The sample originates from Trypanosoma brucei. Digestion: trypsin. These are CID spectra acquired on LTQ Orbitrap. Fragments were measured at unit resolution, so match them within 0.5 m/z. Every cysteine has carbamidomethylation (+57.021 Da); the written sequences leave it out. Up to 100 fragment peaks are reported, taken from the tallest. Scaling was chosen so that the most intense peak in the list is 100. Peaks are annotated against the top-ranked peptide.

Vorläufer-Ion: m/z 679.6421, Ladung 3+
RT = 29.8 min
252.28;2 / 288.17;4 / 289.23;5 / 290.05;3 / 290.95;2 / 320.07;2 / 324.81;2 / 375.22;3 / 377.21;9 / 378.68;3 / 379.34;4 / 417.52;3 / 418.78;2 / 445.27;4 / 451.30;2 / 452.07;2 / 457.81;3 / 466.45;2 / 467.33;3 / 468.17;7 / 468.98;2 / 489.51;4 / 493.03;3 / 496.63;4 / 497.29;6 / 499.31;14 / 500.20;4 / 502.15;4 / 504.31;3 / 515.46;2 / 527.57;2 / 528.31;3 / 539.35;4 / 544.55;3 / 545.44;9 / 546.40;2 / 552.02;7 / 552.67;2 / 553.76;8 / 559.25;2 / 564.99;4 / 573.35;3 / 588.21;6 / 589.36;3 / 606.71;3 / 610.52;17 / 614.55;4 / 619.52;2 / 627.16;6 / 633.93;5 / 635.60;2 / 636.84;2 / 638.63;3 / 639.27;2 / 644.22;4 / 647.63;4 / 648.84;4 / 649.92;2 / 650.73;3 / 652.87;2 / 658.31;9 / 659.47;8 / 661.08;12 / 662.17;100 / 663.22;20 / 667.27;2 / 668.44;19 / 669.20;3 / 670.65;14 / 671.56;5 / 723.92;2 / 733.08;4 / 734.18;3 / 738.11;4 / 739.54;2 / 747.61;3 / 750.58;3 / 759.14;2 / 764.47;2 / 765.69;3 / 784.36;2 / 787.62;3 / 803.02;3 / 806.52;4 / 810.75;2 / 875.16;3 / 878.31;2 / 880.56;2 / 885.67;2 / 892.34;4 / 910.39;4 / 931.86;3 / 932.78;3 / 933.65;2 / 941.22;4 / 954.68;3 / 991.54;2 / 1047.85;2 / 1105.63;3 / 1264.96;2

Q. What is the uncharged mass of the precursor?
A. Result 2035.904 Da; calc: (m/z − 1.00728) × 3.

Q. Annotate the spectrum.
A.
289.23: y2
545.44: y4
658.31: y5
504.31: b4
892.34: b8
991.54: b9
1105.63: b10
610.52: b11++
546.40: y4 iso1

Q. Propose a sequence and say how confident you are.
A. LM[+15.9949]KDGSDEVNNCIQQNR, probability 99%

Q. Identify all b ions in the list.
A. b4, b8, b9, b10 and b11.